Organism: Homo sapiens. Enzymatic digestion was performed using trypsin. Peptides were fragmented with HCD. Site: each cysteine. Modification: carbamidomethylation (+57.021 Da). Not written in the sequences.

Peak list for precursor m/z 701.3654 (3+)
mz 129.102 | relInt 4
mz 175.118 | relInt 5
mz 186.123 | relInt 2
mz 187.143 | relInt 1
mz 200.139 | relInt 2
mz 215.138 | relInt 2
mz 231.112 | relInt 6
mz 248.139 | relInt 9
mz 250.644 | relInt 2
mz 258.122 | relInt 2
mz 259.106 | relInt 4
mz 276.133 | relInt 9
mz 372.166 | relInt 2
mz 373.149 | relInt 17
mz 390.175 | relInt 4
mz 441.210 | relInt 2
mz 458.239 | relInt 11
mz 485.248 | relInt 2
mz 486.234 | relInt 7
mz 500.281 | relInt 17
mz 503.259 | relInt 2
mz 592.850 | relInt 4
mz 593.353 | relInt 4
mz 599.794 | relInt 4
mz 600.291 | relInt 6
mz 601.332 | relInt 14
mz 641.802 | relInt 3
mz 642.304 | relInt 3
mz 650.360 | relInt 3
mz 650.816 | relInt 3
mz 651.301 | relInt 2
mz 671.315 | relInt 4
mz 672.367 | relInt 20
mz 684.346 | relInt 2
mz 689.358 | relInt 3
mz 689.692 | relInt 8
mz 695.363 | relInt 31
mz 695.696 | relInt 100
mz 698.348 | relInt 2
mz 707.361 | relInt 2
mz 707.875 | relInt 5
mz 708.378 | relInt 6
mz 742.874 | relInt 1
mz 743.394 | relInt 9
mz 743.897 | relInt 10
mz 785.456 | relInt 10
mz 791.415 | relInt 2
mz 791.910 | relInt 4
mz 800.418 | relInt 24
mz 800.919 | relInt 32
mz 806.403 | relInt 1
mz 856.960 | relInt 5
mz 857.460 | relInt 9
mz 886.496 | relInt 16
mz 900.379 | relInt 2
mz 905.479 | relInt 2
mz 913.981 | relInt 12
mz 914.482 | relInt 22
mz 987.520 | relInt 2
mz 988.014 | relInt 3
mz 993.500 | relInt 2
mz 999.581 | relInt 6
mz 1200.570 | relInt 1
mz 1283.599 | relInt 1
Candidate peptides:
1. QFNINADDGKITLATPLDR - 99%
Calculated monoisotopic mass: 2101.0804 Da
Mass error: -2.9 ppm
Backbone bonds with an ion: 15 of 18
Organism: Homo sapiens
Observed mass: 2101.074 Da
Fragment ions: 175.118 = y1 | 500.281 = y4 | 250.644 = y4(2+) | 601.332 = y5 | 672.367 = y6 | 785.456 = y7 | 886.496 = y8 | 999.581 = y9 | 592.850 = y11(2+) | 650.360 = y12(2+) | 707.875 = y13(2+) | 743.394 = y14(2+) | 800.418 = y15(2+) | 856.960 = y16(2+) | 913.981 = y17(2+) | 987.520 = y18(2+) | 276.133 = b2 | 390.175 = b3 | 503.259 = b4 | 791.415 = y15-H2O(2+) | 791.910 = y15-NH3(2+) | 258.122 = b2-H2O | 259.106 = b2-NH3 | 372.166 = b3-H2O | 373.149 = b3-NH3 | 485.248 = b4-H2O | 486.234 = b4-NH3 | 671.315 = b6-NH3 | 900.379 = b8-H2O | 599.794 = b11-H2O(2+) | 600.291 = b11-NH3(2+) | 650.816 = b12-NH3(2+) | 742.874 = b14-NH3(2+) | 248.139 = a2 | 695.363 = prec-H2O(3+) | 695.696 = prec-NH3(3+) | 186.123 = internal GK | 187.143 = internal IT-CO | 215.138 = internal IT | 593.353 = y11(2+)+i | 708.378 = y13(2+)+i | 743.897 = y14(2+)+i | 800.919 = y15(2+)+i | 857.460 = y16(2+)+i | 914.482 = y17(2+)+i | 988.014 = y18(2+)+i